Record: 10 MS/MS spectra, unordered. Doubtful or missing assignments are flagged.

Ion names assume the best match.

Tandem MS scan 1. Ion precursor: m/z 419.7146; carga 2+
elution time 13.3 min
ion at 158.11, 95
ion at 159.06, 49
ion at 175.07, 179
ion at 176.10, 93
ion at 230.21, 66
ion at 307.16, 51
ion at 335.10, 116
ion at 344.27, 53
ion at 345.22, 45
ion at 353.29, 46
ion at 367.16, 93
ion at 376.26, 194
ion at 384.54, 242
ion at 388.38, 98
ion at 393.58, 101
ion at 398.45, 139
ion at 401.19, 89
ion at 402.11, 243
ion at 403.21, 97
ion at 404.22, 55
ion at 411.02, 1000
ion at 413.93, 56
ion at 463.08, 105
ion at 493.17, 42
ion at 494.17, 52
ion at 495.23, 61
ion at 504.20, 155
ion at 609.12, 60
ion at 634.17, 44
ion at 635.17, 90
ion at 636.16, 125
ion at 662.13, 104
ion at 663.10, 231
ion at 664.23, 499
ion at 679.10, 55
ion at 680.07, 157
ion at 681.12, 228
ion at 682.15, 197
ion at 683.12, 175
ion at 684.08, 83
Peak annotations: none made
Candidates, best first: not identified

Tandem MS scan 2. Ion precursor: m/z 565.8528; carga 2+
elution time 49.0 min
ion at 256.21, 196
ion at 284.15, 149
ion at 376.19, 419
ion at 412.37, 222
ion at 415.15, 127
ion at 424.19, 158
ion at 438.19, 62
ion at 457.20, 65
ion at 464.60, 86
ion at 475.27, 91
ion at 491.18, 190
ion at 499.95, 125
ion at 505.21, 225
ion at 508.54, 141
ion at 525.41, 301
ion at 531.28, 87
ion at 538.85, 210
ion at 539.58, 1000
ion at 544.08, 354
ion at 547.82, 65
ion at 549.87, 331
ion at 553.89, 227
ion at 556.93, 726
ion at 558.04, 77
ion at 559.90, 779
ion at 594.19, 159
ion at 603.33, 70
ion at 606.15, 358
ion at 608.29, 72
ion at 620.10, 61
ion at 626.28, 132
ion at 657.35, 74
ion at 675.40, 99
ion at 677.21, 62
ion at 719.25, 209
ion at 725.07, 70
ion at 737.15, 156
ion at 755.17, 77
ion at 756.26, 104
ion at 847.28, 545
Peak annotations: none made
Candidates, best first: none found

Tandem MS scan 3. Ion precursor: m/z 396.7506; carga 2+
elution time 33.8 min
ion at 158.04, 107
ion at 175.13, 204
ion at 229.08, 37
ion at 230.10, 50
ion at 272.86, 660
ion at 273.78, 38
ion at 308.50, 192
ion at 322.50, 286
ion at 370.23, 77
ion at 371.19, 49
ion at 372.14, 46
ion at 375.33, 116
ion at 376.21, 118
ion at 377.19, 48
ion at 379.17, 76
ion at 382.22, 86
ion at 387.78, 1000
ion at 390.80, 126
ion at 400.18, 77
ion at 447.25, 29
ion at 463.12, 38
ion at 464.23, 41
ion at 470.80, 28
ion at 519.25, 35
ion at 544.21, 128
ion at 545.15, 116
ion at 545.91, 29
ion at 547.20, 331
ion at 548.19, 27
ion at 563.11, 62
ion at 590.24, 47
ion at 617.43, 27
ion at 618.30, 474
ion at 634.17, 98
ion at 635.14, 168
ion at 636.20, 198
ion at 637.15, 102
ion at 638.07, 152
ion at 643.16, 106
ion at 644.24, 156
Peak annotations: none made
Candidates, best first: no peptide assigned

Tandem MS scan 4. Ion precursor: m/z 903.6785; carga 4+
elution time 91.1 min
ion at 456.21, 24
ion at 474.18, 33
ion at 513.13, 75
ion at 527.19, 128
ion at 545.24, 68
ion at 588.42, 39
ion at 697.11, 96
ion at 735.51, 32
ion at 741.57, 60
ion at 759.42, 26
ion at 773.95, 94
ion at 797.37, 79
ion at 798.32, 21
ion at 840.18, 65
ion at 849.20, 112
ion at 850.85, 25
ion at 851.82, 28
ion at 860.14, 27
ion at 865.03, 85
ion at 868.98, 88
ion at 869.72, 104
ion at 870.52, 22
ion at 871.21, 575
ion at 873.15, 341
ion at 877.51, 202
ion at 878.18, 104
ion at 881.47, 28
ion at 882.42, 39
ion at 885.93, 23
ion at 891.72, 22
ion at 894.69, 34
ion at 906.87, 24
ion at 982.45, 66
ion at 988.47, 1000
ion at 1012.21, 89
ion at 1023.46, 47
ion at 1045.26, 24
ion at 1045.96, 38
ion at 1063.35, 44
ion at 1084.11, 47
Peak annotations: none made
Candidates, best first: no peptide assigned

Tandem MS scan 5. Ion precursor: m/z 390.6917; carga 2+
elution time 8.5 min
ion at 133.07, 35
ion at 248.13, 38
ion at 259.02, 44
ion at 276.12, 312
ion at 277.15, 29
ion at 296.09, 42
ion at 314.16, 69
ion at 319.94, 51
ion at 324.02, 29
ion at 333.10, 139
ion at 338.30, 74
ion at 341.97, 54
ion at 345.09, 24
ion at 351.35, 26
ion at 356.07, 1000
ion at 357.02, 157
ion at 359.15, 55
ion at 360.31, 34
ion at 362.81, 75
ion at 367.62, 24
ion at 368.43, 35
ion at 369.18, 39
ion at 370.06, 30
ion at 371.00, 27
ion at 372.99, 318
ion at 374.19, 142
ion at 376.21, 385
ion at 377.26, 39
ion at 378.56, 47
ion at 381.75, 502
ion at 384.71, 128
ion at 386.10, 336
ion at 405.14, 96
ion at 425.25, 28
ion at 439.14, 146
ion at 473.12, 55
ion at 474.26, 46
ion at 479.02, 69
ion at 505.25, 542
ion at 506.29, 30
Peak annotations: none made
Candidates, best first: unidentified

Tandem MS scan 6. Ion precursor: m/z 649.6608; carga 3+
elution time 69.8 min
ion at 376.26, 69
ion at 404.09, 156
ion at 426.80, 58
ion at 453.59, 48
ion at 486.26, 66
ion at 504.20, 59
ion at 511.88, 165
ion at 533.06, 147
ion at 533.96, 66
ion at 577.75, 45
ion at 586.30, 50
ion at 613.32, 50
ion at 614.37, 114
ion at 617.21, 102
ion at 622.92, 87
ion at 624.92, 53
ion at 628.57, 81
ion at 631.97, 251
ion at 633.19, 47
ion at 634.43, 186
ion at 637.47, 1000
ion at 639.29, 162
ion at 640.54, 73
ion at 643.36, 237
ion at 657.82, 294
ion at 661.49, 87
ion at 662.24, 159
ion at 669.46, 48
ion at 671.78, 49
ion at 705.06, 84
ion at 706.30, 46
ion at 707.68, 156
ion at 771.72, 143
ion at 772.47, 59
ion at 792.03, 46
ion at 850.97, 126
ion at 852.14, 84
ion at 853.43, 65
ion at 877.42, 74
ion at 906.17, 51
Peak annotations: none made
Candidates, best first: no peptide assigned

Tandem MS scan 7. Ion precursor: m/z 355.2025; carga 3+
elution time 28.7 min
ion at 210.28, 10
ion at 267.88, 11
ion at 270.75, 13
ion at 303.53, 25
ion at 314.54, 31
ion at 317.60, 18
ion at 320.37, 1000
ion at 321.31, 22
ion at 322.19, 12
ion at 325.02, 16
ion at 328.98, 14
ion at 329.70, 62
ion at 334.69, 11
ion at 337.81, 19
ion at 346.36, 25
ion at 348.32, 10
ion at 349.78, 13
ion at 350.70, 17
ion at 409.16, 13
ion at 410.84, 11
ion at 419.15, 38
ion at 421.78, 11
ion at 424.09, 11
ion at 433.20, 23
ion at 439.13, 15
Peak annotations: none made
Candidates, best first: unidentified

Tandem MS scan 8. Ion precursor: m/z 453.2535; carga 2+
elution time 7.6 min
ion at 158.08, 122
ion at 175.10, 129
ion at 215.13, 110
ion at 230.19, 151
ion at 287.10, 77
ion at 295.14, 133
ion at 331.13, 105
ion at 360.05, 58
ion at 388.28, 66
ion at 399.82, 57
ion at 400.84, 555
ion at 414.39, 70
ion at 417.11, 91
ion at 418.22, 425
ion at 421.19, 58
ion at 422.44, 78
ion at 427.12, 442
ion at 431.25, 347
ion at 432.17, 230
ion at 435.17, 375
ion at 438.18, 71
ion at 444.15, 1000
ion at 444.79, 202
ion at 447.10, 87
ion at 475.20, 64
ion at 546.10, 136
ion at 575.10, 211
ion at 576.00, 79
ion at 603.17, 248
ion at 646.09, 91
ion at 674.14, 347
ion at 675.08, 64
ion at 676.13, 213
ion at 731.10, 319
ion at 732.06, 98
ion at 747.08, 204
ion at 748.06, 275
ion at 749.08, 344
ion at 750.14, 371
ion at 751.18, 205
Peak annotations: 175.10 = y1 +R, 431.25 = y5, 575.10 = y7 +GS, 331.13 = b1 +(tmt)-T, 388.28 = b2 +G, 475.20 = b3 +S, 546.10 = b4 +A, 603.17 = b5 +G, 674.14 = b6 +A, 731.10 = b7 +G, 447.10 = a3, 444.15 = p-H2O²⁺, 576.00 = y7 iso1, 675.08 = b6 iso1, 732.06 = b7 iso1
Candidates, best first:
  (tmt)-TGSAGAGR (probable)
Matched intensity: 40%
Cleavages seen: 7 of 7
Taxon: Mus musculus

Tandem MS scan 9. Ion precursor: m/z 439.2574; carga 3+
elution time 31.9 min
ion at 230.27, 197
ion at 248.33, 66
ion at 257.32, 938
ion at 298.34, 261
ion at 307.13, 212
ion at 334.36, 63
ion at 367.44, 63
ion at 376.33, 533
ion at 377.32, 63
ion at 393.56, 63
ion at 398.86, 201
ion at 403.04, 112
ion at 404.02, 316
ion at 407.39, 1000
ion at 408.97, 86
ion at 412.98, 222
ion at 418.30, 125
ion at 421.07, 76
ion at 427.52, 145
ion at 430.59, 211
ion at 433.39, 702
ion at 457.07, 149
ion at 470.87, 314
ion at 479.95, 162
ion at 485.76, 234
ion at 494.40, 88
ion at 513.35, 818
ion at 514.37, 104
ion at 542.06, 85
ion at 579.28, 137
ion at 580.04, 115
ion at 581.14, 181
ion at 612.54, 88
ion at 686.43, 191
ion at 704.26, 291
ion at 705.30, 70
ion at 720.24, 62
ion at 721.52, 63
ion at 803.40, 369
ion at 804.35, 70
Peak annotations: 376.33 = y1 +K(tmt), 513.35 = y2 +H, 257.32 = y2²⁺, 612.54 = y3 +V, 430.59 = y5²⁺ +C(cam)S, 494.40 = y7²⁺ +AG, 457.07 = b3 +(tmt)-VAG, 704.26 = b5 +C(cam)S, 803.40 = b6 +V, 470.87 = b7²⁺ +H, 433.39 = p-H2O³⁺, 377.32 = y1 iso1, 514.37 = y2 iso1, 705.30 = b5 iso1, 804.35 = b6 iso1
Candidates, best first:
  (tmt)-VAGC(cam)SVHK(tmt) (possible)

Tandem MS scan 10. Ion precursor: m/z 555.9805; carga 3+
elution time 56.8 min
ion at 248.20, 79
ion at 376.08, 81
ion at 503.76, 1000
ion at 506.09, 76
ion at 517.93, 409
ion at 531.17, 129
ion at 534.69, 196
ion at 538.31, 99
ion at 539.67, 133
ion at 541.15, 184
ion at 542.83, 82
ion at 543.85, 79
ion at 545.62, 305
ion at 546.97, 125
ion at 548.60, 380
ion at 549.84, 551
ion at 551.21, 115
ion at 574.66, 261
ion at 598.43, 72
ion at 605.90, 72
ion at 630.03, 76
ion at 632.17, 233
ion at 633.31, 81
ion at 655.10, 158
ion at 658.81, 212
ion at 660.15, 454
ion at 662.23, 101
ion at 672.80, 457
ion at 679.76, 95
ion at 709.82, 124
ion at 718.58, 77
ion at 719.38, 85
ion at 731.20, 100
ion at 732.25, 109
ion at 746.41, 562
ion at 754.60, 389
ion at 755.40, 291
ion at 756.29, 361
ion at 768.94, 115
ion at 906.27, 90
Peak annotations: 632.17 = y5, 503.76 = y8²⁺ +AFR, 531.17 = b3 +(tmt)-STL, 660.15 = b4 +E, 731.20 = b5 +A, 574.66 = b8²⁺ +FRN, 672.80 = b10²⁺ +PV, 746.41 = b11²⁺ +F, 517.93 = b7²⁺ or y4, 549.84 = p-H2O³⁺, 633.31 = y5 iso1
Candidates, best first:
  (tmt)-STLEAFRNPVFR (probable)
Matched intensity: 49%
Cleavages seen: 7 of 11
Taxon: Mus musculus

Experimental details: Taxonomy: Mus musculus. Proteins were cut into peptides with trypsin. How were the ions fragmented? By CID. Fragment tolerance: 0.5 m/z.